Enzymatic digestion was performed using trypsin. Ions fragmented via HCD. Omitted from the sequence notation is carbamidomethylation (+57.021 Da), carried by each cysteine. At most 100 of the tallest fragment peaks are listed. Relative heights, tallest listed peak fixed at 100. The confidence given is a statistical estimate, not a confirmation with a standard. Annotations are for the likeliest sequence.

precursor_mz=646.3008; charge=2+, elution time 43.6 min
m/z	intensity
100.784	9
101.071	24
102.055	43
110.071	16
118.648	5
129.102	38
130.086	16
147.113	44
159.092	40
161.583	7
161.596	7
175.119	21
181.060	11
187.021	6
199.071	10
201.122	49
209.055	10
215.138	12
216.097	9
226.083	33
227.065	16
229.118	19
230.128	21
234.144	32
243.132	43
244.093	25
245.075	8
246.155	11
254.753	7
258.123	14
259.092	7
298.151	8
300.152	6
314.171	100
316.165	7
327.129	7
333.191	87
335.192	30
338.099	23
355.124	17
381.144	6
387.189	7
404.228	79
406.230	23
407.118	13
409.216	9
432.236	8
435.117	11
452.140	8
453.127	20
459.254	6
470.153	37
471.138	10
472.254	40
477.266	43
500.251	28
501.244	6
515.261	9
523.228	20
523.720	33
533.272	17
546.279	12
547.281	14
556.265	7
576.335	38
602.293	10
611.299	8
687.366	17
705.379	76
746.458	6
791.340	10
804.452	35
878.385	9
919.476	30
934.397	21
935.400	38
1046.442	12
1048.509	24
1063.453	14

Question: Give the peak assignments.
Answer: 147.11 y1 +K, 234.14 y2 +S, 335.19 y3 +T, 406.23 y4 +A, 477.27 y5 +A, 576.34 y6 +V, 705.38 y7 +E, 804.45 y8 +V, 919.48 y9 +D, 1048.51 y10 +E, 244.09 b2 +EN, 129.10 y1-H2O, 130.09 y1-NH3, 459.25 y5-H2O, 687.37 y7-H2O, 226.08 b2-H2O, 227.07 b2-NH3, 355.12 b3-H2O, 470.15 b4-H2O, 471.14 b4-NH3, 102.06 a1, 216.10 a2

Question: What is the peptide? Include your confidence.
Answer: ENEDVEVAATSK, probability 99%